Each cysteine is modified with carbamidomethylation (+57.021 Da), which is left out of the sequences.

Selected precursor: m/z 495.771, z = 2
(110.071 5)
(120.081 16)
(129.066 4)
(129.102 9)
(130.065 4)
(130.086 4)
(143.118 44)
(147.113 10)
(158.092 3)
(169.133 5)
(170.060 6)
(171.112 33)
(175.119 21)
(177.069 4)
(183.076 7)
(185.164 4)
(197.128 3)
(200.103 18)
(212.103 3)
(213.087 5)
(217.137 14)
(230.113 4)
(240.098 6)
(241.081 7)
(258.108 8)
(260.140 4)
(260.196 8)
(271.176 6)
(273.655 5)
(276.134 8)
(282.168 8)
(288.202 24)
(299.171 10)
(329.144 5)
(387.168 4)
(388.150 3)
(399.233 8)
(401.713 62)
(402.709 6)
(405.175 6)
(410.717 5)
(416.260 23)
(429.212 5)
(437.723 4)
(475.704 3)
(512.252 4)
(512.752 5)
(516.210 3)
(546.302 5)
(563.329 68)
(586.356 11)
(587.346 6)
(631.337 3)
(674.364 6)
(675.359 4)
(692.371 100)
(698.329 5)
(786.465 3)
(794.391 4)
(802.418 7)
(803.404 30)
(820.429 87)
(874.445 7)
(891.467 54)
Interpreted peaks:
- immonium F, 120.081
- a2, 143.118
- y1-NH3, 158.092
- b2, 171.112
- y1, 175.119
- int(AQ), 200.103
- int(QE-CO), 230.113
- int(QE-H2O), 240.098
- int(QE), 258.108
- a3, 271.176
- y4-NH3++, 273.655
- int(FQ), 276.134
- y4++, 282.168
- y2, 288.202
- b3, 299.171
- int(AQE), 329.144
- int(QEF-H2O), 387.168
- y3-NH3, 399.233
- y6-H2O++, 401.713
- int(QEF), 405.175
- y6++, 410.717
- y3, 416.260
- y7-NH3++, 437.723
- y4-NH3, 546.302
- y4, 563.329
- y5-H2O, 674.364
- y5, 692.371
- y6-H2O, 802.418
- y6-NH3, 803.404
- y6, 820.429
- y7-NH3, 874.445
- y7, 891.467
Call: VAQEFQLR (prob. 99%)
Modifications: none
Theoretical neutral mass: 989.5294 Da
Matched intensity: 80%
Bonds covered: 7 of 7
Source protein: Interleukin-12 receptor subunit beta-1 (IL12RB1, P42701)
Protein positions: 204-211
Species: Homo sapiens
Observed mass: 989.527 Da
Residues whose order the peaks leave open: none

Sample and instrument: The sample under study is from Homo sapiens. The spectra were recorded with HCD fragmentation.